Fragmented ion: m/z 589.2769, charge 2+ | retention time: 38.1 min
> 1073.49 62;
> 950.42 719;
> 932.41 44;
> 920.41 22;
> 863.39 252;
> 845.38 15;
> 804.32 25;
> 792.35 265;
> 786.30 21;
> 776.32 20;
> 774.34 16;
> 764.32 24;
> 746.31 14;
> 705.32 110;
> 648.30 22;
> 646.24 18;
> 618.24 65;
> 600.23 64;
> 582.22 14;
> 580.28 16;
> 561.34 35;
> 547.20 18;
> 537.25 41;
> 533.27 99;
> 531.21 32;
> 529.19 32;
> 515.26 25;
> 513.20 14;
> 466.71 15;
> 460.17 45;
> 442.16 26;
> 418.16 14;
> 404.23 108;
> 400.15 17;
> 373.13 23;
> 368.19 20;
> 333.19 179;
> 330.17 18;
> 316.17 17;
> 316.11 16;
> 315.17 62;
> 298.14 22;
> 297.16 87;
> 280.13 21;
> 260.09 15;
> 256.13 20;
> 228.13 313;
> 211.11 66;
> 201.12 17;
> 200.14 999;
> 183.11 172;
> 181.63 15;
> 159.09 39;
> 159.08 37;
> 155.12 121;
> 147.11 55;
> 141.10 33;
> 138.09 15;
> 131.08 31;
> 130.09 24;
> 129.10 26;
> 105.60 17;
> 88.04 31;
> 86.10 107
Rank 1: NLSASGDEAWK (prob. 99%)
Matched intensity: 82%
Stretches of unproven order: N1-L2
Peak assignments:
> 1073.49 62 (unknown);
> 950.42 719 (y9+);
> 932.41 44 (y9-H2O+);
> 920.41 22 (unknown);
> 863.39 252 (y8+);
> 845.38 15 (y8-H2O+);
> 804.32 25 (unknown);
> 792.35 265 (y7+);
> 786.30 21 (unknown);
> 776.32 20 (unknown);
> 774.34 16 (unknown);
> 764.32 24 (unknown);
> 746.31 14 (unknown);
> 705.32 110 (y6+);
> 648.30 22 (y5+);
> 646.24 18 (unknown);
> 618.24 65 (unknown);
> 600.23 64 (unknown);
> 582.22 14 (unknown);
> 580.28 16 (precursor-H2O++);
> 561.34 35 (unknown);
> 547.20 18 (unknown);
> 537.25 41 (unknown);
> 533.27 99 (y4+);
> 531.21 32 (unknown);
> 529.19 32 (unknown);
> 515.26 25 (y4-H2O+);
> 513.20 14 (unknown);
> 466.71 15 (y9-H2O++);
> 460.17 45 (unknown);
> 442.16 26 (unknown);
> 418.16 14 (unknown);
> 404.23 108 (y3+);
> 400.15 17 (unknown);
> 373.13 23 (int(GDEA));
> 368.19 20 (b4-H2O+);
> 333.19 179 (y2+);
> 330.17 18 (unknown);
> 316.17 17 (y2-NH3+);
> 316.11 16 (int(DEA));
> 315.17 62 (b3+);
> 298.14 22 (b3-NH3+);
> 297.16 87 (b3-H2O+);
> 280.13 21 (unknown);
> 260.09 15 (int(SGD));
> 256.13 20 (unknown);
> 228.13 313 (b2+);
> 211.11 66 (b2-NH3+);
> 201.12 17 (int(LS));
> 200.14 999 (a2+);
> 183.11 172 (int(LS-H2O));
> 181.63 15 (unknown);
> 159.09 39 (immonium W);
> 159.08 37 (int(SA));
> 155.12 121 (unknown);
> 147.11 55 (y1+);
> 141.10 33 (unknown);
> 138.09 15 (unknown);
> 131.08 31 (int(SA-CO));
> 130.09 24 (y1-NH3+);
> 129.10 26 (y1-H2O+);
> 105.60 17 (unknown);
> 88.04 31 (immonium D);
> 86.10 107 (immonium L/I)

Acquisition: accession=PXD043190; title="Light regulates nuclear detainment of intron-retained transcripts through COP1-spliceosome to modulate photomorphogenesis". The sample material stems from Arabidopsis thaliana. Experimental condition: genotype: DCS3 overexpression (HA tag); treatment: immunoprecipitation bait DCS3 (HA tag). Enzyme: trypsin. Data were collected with HCD fragmentation on Orbitrap Fusion.